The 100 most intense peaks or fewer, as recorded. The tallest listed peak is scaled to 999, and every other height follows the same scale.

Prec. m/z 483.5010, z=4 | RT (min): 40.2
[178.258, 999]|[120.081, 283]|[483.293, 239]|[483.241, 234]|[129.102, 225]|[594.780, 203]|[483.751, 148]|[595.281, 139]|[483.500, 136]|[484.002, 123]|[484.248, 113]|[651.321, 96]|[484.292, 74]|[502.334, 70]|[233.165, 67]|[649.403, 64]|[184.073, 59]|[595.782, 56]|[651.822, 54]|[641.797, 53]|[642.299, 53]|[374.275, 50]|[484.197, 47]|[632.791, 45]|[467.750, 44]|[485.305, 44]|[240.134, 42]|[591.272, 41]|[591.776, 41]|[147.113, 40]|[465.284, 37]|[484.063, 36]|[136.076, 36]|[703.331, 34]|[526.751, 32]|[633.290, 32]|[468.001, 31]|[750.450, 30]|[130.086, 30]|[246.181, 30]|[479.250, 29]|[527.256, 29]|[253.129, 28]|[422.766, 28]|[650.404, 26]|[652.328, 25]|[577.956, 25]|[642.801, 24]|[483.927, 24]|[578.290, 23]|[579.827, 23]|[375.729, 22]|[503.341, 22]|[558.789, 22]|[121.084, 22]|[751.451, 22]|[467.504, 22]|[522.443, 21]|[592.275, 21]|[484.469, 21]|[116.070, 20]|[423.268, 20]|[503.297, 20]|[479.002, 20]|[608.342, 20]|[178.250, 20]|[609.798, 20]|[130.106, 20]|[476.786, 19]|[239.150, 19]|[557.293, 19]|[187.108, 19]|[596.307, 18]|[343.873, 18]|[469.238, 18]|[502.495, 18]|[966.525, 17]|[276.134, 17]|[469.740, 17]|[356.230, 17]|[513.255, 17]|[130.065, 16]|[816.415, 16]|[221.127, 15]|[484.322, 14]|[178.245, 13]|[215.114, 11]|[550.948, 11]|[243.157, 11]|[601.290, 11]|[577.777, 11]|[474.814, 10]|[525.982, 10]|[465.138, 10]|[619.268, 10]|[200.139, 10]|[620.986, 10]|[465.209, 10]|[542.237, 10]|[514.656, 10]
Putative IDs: {"AKM[+15.9949]REWFSETFQKVK": "high"}
Chemical formula: C88H135N23O24S | Calculated mass: 1929.9771 Da | Intensity explained: 41% | Cleavages seen: 9 of 14 | Taxon: Homo sapiens | Neutral mass: 1929.975 Da | Stretches of unproven order: A1-K2, M3-F7
Fragment annotation: 147.113 y1 | 246.181 y2 | 374.275 y3 | 502.334 y4 | 649.403 y5 | 750.450 y6 | 375.729 y6^2 | 966.525 y8 | 577.956 y13^3 | 200.139 b2 | 526.751 b8^2 | 591.272 b9^2 | 641.797 b10^2 | 129.102 y1-H2O | 130.086 y1-NH3 | 484.322 y4-H2O | 485.305 y4-NH3 | 243.157 y4-NH3^2 | 632.791 b10-H2O^2 | 467.504 precursor-CH4SO^4 | 479.002 precursor-H2O^4 | 479.250 precursor-NH3^4 | 483.500 precursor^4 | 356.230 QKV internal | 503.297 FQKV internal | 619.268 M[+15.9949]REW internal | 120.081 immonium F | 121.084 immonium F 13C | 130.106 y1-H2O 13C | 467.750 precursor-CH4SO^4 13C | 468.001 precursor-CH4SO^4 13C2 | 483.751 precursor^4 13C | 484.002 precursor^4 13C2 | 484.248 precursor^4 13C3 | 503.341 y4 13C | 527.256 b8^2 13C | 578.290 y13^3 13C | 591.776 b9^2 13C | 592.275 b9^2 13C2 | 633.290 b10-H2O^2 13C | 642.299 b10^2 13C | 642.801 b10^2 13C2 | 650.404 y5 13C | 751.451 y6 13C

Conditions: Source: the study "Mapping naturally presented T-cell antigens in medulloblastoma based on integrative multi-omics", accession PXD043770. Sample species: Homo sapiens. Sample details: material: brain tumor tissue; clinical group: medulloblastoma; extract: HLA class II immunoprecipitation (Tü39 and L243). Digestion protocol: none (no protease). Which instrument and fragmentation? Orbitrap Fusion Lumos and HCD.